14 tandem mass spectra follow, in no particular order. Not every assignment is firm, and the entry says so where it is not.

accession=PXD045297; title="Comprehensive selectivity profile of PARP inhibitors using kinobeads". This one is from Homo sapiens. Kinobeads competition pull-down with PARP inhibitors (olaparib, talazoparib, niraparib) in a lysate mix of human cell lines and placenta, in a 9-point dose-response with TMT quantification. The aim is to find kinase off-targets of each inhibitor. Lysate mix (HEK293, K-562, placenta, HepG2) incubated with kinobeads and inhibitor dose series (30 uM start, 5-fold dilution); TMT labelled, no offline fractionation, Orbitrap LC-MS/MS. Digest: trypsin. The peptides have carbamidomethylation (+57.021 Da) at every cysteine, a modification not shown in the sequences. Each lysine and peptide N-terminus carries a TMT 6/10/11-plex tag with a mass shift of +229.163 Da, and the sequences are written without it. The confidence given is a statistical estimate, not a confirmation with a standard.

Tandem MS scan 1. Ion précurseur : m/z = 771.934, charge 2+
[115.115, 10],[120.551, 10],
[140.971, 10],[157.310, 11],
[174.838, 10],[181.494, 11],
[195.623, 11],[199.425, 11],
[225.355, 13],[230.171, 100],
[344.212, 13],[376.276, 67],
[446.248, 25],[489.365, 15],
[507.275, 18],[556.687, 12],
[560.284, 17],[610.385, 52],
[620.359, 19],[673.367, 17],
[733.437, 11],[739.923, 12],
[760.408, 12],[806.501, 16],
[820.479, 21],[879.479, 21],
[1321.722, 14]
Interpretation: TDNISFM[+15.9949]LK (prob. 99%)
Modifications: oxidation on M7
Explained intensity: 48%
Species: Homo sapiens
Fragment annotation:
[115.115, 10] <?>,[120.551, 10] <?>,
[140.971, 10] <?>,[157.310, 11] <?>,
[174.838, 10] <?>,[181.494, 11] <?>,
[195.623, 11] <?>,[199.425, 11] <?>,
[225.355, 13] <?>,[230.171, 100] <tag ion>,
[344.212, 13] <?>,[376.276, 67] <y1>,
[446.248, 25] <b2>,[489.365, 15] <y2>,
[507.275, 18] <?>,[556.687, 12] <?>,
[560.284, 17] <b3>,[610.385, 52] <?>,
[620.359, 19] <?>,[673.367, 17] <b4>,
[733.437, 11] <?>,[739.923, 12] <?>,
[760.408, 12] <b5>,[806.501, 16] <y5-64>,
[820.479, 21] <?>,[879.479, 21] <?>,
[1321.722, 14] <?>

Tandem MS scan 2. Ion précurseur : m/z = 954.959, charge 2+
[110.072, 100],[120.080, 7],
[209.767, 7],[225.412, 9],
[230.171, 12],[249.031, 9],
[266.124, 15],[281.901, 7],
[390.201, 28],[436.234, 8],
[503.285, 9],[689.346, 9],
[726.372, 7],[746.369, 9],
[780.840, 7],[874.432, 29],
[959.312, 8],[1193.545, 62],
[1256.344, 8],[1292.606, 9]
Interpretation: CIGEGQFGDVHQGIY (prob. 99%)
Modifications: only the fixed ones
Explained intensity: 80%
Species: Homo sapiens
Fragment annotation:
[110.072, 100] <H immonium>,[120.080, 7] <F immonium>,
[209.767, 7] <?>,[225.412, 9] <?>,
[230.171, 12] <tag ion>,[249.031, 9] <?>,
[266.124, 15] <int. HQ>,[281.901, 7] <?>,
[390.201, 28] <b1>,[436.234, 8] <?>,
[503.285, 9] <b2>,[689.346, 9] <b4>,
[726.372, 7] <?>,[746.369, 9] <b5>,
[780.840, 7] <?>,[874.432, 29] <b6>,
[959.312, 8] <?>,[1193.545, 62] <b9>,
[1256.344, 8] <?>,[1292.606, 9] <b10>

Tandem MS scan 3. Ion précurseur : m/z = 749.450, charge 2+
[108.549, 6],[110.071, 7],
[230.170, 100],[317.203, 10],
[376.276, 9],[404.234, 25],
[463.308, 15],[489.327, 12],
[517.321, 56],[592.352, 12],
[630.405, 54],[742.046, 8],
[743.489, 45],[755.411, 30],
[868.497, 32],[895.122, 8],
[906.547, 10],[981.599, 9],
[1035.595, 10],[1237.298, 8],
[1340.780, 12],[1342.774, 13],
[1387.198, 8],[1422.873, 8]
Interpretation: SSLLLYESK (prob. 99%)
Modifications: only the fixed ones
Explained intensity: 83%
Species: Homo sapiens
Fragment annotation:
[108.549, 6] <?>,[110.071, 7] <?>,
[230.170, 100] <tag ion>,[317.203, 10] <b1>,
[376.276, 9] <y1>,[404.234, 25] <b2>,
[463.308, 15] <y2>,[489.327, 12] <a3>,
[517.321, 56] <b3>,[592.352, 12] <y3>,
[630.405, 54] <b4>,[742.046, 8] <?>,
[743.489, 45] <b5>,[755.411, 30] <y4>,
[868.497, 32] <y5>,[895.122, 8] <?>,
[906.547, 10] <b6>,[981.599, 9] <?>,
[1035.595, 10] <b7>,[1237.298, 8] <?>,
[1340.780, 12] <?>,[1342.774, 13] <?>,
[1387.198, 8] <?>,[1422.873, 8] <?>

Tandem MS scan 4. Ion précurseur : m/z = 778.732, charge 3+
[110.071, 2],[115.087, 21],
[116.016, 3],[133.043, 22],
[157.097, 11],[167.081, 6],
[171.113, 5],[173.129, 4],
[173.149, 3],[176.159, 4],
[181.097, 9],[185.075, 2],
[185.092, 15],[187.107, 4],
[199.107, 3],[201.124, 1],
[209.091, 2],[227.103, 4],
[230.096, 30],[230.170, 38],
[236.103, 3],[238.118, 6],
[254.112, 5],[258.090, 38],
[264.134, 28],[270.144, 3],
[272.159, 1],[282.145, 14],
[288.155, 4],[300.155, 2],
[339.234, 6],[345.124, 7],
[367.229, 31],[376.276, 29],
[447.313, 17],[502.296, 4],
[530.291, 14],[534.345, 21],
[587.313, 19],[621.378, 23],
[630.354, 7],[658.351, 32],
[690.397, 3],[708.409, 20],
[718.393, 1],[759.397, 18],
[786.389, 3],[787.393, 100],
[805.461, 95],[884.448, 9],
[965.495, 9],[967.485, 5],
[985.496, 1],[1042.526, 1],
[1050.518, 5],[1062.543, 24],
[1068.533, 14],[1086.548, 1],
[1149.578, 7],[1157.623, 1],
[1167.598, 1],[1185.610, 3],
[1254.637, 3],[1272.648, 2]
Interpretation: HYGAEPTTVSPCPSSSAK (prob. 99%)
Modifications: only the fixed ones
Explained intensity: 90%
Species: Homo sapiens
Fragment annotation:
[110.071, 2] <H immonium>,[115.087, 21] <?>,
[116.016, 3] <?>,[133.043, 22] <C(cam) immonium>,
[157.097, 11] <int. SP-28>,[167.081, 6] <int. SP-18>,
[171.113, 5] <int. PT-28>,[173.129, 4] <int. TV-28>,
[173.149, 3] <?>,[176.159, 4] <?>,
[181.097, 9] <int. PT-18>,[185.075, 2] <?>,
[185.092, 15] <int. SP>,[187.107, 4] <int. VS>,
[199.107, 3] <int. PT>,[201.124, 1] <int. TV>,
[209.091, 2] <int. EP-18>,[227.103, 4] <int. EP>,
[230.096, 30] <int. PC-28>,[230.170, 38] <tag ion>,
[236.103, 3] <?>,[238.118, 6] <?>,
[254.112, 5] <?>,[258.090, 38] <int. PC>,
[264.134, 28] <?>,[270.144, 3] <int. TVS-18>,
[272.159, 1] <?>,[282.145, 14] <int. PTT-18>,
[288.155, 4] <int. TVS>,[300.155, 2] <int. PTT>,
[339.234, 6] <a1>,[345.124, 7] <int. SPC>,
[367.229, 31] <b1>,[376.276, 29] <y1>,
[447.313, 17] <y2>,[502.296, 4] <a2>,
[530.291, 14] <b2>,[534.345, 21] <y3>,
[587.313, 19] <b3>,[621.378, 23] <y4>,
[630.354, 7] <a4>,[658.351, 32] <b4>,
[690.397, 3] <y5-18>,[708.409, 20] <y5>,
[718.393, 1] <?>,[759.397, 18] <a5>,
[786.389, 3] <?>,[787.393, 100] <b5>,
[805.461, 95] <y6>,[884.448, 9] <b6>,
[965.495, 9] <y7>,[967.485, 5] <b7-18>,
[985.496, 1] <b7>,[1042.526, 1] <?>,
[1050.518, 5] <?>,[1062.543, 24] <y8>,
[1068.533, 14] <b8-18>,[1086.548, 1] <b8>,
[1149.578, 7] <y9>,[1157.623, 1] <a9>,
[1167.598, 1] <b9-18>,[1185.610, 3] <b9>,
[1254.637, 3] <b10-18>,[1272.648, 2] <b10>

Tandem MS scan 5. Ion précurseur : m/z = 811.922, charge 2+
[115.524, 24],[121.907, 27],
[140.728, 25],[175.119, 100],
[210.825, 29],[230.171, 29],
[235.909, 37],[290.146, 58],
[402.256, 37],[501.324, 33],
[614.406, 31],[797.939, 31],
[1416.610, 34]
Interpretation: TAVLPCLAYDDR (prob. 90%)
Modifications: only the fixed ones
Explained intensity: 58%
Species: Homo sapiens
Fragment annotation:
[115.524, 24] <?>,[121.907, 27] <?>,
[140.728, 25] <?>,[175.119, 100] <y1>,
[210.825, 29] <?>,[230.171, 29] <tag ion>,
[235.909, 37] <?>,[290.146, 58] <y2>,
[402.256, 37] <b2>,[501.324, 33] <b3>,
[614.406, 31] <b4>,[797.939, 31] <?>,
[1416.610, 34] <?>

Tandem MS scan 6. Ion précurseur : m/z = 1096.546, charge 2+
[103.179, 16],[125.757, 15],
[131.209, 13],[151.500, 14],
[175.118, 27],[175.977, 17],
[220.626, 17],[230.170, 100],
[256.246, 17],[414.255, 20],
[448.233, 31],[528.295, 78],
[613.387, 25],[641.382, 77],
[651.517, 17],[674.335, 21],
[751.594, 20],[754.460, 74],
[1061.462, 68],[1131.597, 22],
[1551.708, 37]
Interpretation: PSNILYVDESGNPECLR (prob. 99%)
Modifications: only the fixed ones
Explained intensity: 77%
Species: Homo sapiens
Fragment annotation:
[103.179, 16] <?>,[125.757, 15] <?>,
[131.209, 13] <?>,[151.500, 14] <?>,
[175.118, 27] <y1>,[175.977, 17] <?>,
[220.626, 17] <?>,[230.170, 100] <tag ion>,
[256.246, 17] <?>,[414.255, 20] <b2>,
[448.233, 31] <y3>,[528.295, 78] <b3>,
[613.387, 25] <a4>,[641.382, 77] <b4>,
[651.517, 17] <?>,[674.335, 21] <y5>,
[751.594, 20] <?>,[754.460, 74] <b5>,
[1061.462, 68] <y9>,[1131.597, 22] <?>,
[1551.708, 37] <y13>

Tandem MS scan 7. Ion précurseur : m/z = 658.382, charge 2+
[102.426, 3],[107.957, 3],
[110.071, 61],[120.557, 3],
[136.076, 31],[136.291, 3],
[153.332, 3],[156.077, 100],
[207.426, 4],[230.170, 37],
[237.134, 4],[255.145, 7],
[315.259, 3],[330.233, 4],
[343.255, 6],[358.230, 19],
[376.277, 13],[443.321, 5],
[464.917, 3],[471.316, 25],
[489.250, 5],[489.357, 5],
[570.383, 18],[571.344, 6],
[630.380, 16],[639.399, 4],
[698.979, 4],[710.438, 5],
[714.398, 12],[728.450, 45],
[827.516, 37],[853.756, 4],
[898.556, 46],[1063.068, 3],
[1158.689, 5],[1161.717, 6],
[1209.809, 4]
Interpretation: QIVSAVAYVH (prob. 99%)
Modifications: only the fixed ones
Explained intensity: 81%
Species: Homo sapiens
Fragment annotation:
[102.426, 3] <?>,[107.957, 3] <?>,
[110.071, 61] <H immonium>,[120.557, 3] <?>,
[136.076, 31] <Y immonium>,[136.291, 3] <?>,
[153.332, 3] <?>,[156.077, 100] <y1>,
[207.426, 4] <?>,[230.170, 37] <tag ion>,
[237.134, 4] <y2-18>,[255.145, 7] <y2>,
[315.259, 3] <?>,[330.233, 4] <a1>,
[343.255, 6] <?>,[358.230, 19] <b1>,
[376.277, 13] <?>,[443.321, 5] <a2>,
[464.917, 3] <?>,[471.316, 25] <b2>,
[489.250, 5] <y4>,[489.357, 5] <?>,
[570.383, 18] <b3>,[571.344, 6] <?>,
[630.380, 16] <?>,[639.399, 4] <b4-18>,
[698.979, 4] <?>,[710.438, 5] <b5-18>,
[714.398, 12] <?>,[728.450, 45] <b5>,
[827.516, 37] <b6>,[853.756, 4] <?>,
[898.556, 46] <b7>,[1063.068, 3] <?>,
[1158.689, 5] <?>,[1161.717, 6] <?>,
[1209.809, 4] <?>

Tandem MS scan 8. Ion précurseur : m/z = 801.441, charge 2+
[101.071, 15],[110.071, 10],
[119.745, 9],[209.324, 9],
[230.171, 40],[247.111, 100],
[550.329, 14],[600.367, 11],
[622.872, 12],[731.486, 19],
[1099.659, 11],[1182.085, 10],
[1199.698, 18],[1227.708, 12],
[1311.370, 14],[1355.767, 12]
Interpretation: GSKPVGDGAQPM (prob. 85%)
Modifications: only the fixed ones
Explained intensity: 71%
Species: Homo sapiens
Fragment annotation:
[101.071, 15] <Q immonium>,[110.071, 10] <?>,
[119.745, 9] <?>,[209.324, 9] <?>,
[230.171, 40] <tag ion>,[247.111, 100] <y2>,
[550.329, 14] <b7(2+)>,[600.367, 11] <?>,
[622.872, 12] <?>,[731.486, 19] <b3>,
[1099.659, 11] <b7>,[1182.085, 10] <?>,
[1199.698, 18] <?>,[1227.708, 12] <b9>,
[1311.370, 14] <?>,[1355.767, 12] <b10>

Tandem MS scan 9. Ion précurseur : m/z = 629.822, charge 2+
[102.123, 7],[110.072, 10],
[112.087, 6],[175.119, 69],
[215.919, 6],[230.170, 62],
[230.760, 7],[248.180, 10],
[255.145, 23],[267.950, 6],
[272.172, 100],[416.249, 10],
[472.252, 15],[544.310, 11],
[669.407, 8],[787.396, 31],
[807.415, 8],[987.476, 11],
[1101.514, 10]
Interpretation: WQQDAEPR (prob. 99%)
Modifications: only the fixed ones
Explained intensity: 82%
Species: Homo sapiens
Fragment annotation:
[102.123, 7] <?>,[110.072, 10] <?>,
[112.087, 6] <R-17 immonium>,[175.119, 69] <y1>,
[215.919, 6] <?>,[230.170, 62] <tag ion>,
[230.760, 7] <?>,[248.180, 10] <?>,
[255.145, 23] <y2-17>,[267.950, 6] <?>,
[272.172, 100] <y2>,[416.249, 10] <b1>,
[472.252, 15] <y4>,[544.310, 11] <b2>,
[669.407, 8] <?>,[787.396, 31] <b4>,
[807.415, 8] <?>,[987.476, 11] <b6>,
[1101.514, 10] <?>

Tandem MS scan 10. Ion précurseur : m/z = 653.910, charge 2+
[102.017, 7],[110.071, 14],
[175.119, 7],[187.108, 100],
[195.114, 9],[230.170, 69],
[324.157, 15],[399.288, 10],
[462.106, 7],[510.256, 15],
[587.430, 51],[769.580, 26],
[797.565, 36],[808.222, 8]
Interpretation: KPLPPEPA (prob. 45%)
Fragment annotation:
[102.017, 7] <?>,[110.071, 14] <?>,
[175.119, 7] <?>,[187.108, 100] <y2>,
[195.114, 9] <int. PP>,[230.170, 69] <tag ion>,
[324.157, 15] <int. PPE>,[399.288, 10] <?>,
[462.106, 7] <?>,[510.256, 15] <y5>,
[587.430, 51] <b1>,[769.580, 26] <a3>,
[797.565, 36] <b3>,[808.222, 8] <?>

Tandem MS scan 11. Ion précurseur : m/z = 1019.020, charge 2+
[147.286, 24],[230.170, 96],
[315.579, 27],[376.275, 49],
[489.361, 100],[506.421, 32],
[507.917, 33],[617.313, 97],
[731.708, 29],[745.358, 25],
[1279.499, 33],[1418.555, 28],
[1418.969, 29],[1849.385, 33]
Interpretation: TNGDQASCENELLK (prob. 90%)
Modifications: only the fixed ones
Explained intensity: 62%
Species: Homo sapiens
Fragment annotation:
[147.286, 24] <?>,[230.170, 96] <tag ion>,
[315.579, 27] <?>,[376.275, 49] <y1>,
[489.361, 100] <y2>,[506.421, 32] <?>,
[507.917, 33] <?>,[617.313, 97] <b4>,
[731.708, 29] <?>,[745.358, 25] <b5>,
[1279.499, 33] <?>,[1418.555, 28] <b11-17>,
[1418.969, 29] <?>,[1849.385, 33] <?>

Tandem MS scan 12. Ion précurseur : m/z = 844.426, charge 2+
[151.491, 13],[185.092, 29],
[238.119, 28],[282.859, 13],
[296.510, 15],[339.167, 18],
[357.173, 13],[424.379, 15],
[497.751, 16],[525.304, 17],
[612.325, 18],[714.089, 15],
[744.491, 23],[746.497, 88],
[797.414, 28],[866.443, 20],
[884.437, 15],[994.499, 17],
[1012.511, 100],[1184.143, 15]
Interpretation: ASHSANSQPSATTVT (prob. 85%)
Modifications: only the fixed ones
Explained intensity: 50%
Species: Homo sapiens
Fragment annotation:
[151.491, 13] <?>,[185.092, 29] <int. PS>,
[238.119, 28] <?>,[282.859, 13] <?>,
[296.510, 15] <?>,[339.167, 18] <?>,
[357.173, 13] <?>,[424.379, 15] <?>,
[497.751, 16] <b8-18(2+)>,[525.304, 17] <b3>,
[612.325, 18] <b4>,[714.089, 15] <?>,
[744.491, 23] <?>,[746.497, 88] <?>,
[797.414, 28] <b6>,[866.443, 20] <b7-18>,
[884.437, 15] <b7>,[994.499, 17] <b8-18>,
[1012.511, 100] <b8>,[1184.143, 15] <?>

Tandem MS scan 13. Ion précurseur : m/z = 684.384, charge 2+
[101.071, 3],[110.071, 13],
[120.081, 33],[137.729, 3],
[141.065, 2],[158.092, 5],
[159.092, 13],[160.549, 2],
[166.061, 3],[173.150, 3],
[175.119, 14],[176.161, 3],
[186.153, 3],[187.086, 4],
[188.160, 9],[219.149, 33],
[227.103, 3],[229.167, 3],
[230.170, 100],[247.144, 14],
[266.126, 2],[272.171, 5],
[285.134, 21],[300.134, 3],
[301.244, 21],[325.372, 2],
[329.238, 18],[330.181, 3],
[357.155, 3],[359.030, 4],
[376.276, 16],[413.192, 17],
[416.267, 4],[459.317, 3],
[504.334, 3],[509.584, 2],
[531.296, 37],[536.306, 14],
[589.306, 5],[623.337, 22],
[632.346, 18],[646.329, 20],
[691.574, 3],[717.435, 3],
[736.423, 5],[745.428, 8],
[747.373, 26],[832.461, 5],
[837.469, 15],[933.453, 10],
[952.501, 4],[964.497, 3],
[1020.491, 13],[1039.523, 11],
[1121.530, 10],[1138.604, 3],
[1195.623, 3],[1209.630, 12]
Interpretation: VSDTLSCK (prob. 99%)
Modifications: only the fixed ones
Explained intensity: 47%
Species: Homo sapiens
Fragment annotation:
[101.071, 3] <?>,[110.071, 13] <?>,
[120.081, 33] <?>,[137.729, 3] <?>,
[141.065, 2] <?>,[158.092, 5] <?>,
[159.092, 13] <?>,[160.549, 2] <?>,
[166.061, 3] <?>,[173.150, 3] <?>,
[175.119, 14] <?>,[176.161, 3] <?>,
[186.153, 3] <?>,[187.086, 4] <?>,
[188.160, 9] <?>,[219.149, 33] <?>,
[227.103, 3] <?>,[229.167, 3] <?>,
[230.170, 100] <tag ion>,[247.144, 14] <?>,
[266.126, 2] <?>,[272.171, 5] <?>,
[285.134, 21] <?>,[300.134, 3] <?>,
[301.244, 21] <a1>,[325.372, 2] <?>,
[329.238, 18] <b1>,[330.181, 3] <?>,
[357.155, 3] <?>,[359.030, 4] <?>,
[376.276, 16] <y1>,[413.192, 17] <?>,
[416.267, 4] <b2>,[459.317, 3] <?>,
[504.334, 3] <?>,[509.584, 2] <?>,
[531.296, 37] <b3>,[536.306, 14] <y2>,
[589.306, 5] <?>,[623.337, 22] <y3>,
[632.346, 18] <b4>,[646.329, 20] <?>,
[691.574, 3] <?>,[717.435, 3] <a5>,
[736.423, 5] <y4>,[745.428, 8] <b5>,
[747.373, 26] <?>,[832.461, 5] <b6>,
[837.469, 15] <y5>,[933.453, 10] <?>,
[952.501, 4] <y6>,[964.497, 3] <?>,
[1020.491, 13] <?>,[1039.523, 11] <y7>,
[1121.530, 10] <?>,[1138.604, 3] <?>,
[1195.623, 3] <?>,[1209.630, 12] <?>

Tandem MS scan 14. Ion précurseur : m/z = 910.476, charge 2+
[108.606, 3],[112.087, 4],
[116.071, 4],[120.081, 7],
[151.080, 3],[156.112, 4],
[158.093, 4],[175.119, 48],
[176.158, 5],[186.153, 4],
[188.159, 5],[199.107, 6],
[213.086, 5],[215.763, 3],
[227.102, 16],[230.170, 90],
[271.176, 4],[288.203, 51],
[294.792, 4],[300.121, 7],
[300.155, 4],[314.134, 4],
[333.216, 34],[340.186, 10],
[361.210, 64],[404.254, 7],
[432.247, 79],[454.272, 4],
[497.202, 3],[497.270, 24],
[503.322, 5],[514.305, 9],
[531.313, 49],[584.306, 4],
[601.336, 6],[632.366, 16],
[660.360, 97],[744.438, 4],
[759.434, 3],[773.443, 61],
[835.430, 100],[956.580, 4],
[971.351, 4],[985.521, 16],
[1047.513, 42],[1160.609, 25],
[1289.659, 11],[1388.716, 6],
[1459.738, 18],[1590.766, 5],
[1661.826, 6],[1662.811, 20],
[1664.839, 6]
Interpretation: MAVELPDSFSPELR (prob. 99%)
Modifications: only the fixed ones
Explained intensity: 90%
Species: Homo sapiens
Fragment annotation:
[108.606, 3] <?>,[112.087, 4] <R-17 immonium>,
[116.071, 4] <?>,[120.081, 7] <F immonium>,
[151.080, 3] <?>,[156.112, 4] <?>,
[158.093, 4] <y1-17>,[175.119, 48] <y1>,
[176.158, 5] <?>,[186.153, 4] <?>,
[188.159, 5] <?>,[199.107, 6] <int. PE-28>,
[213.086, 5] <int. PD>,[215.763, 3] <?>,
[227.102, 16] <int. PE>,[230.170, 90] <tag ion>,
[271.176, 4] <y2-17>,[288.203, 51] <y2>,
[294.792, 4] <?>,[300.121, 7] <int. PDS>,
[300.155, 4] <int. AVE>,[314.134, 4] <int. SPE>,
[333.216, 34] <a1>,[340.186, 10] <int. ELP>,
[361.210, 64] <b1>,[404.254, 7] <a2>,
[432.247, 79] <b2>,[454.272, 4] <?>,
[497.202, 3] <?>,[497.270, 24] <y4-17>,
[503.322, 5] <a3>,[514.305, 9] <y4>,
[531.313, 49] <b3>,[584.306, 4] <y5-17>,
[601.336, 6] <y5>,[632.366, 16] <a4>,
[660.360, 97] <b4>,[744.438, 4] <?>,
[759.434, 3] <?>,[773.443, 61] <b5>,
[835.430, 100] <y7>,[956.580, 4] <?>,
[971.351, 4] <?>,[985.521, 16] <b7>,
[1047.513, 42] <y9>,[1160.609, 25] <y10>,
[1289.659, 11] <?>,[1388.716, 6] <y12>,
[1459.738, 18] <y13>,[1590.766, 5] <?>,
[1661.826, 6] <?>,[1662.811, 20] <?>,
[1664.839, 6] <?>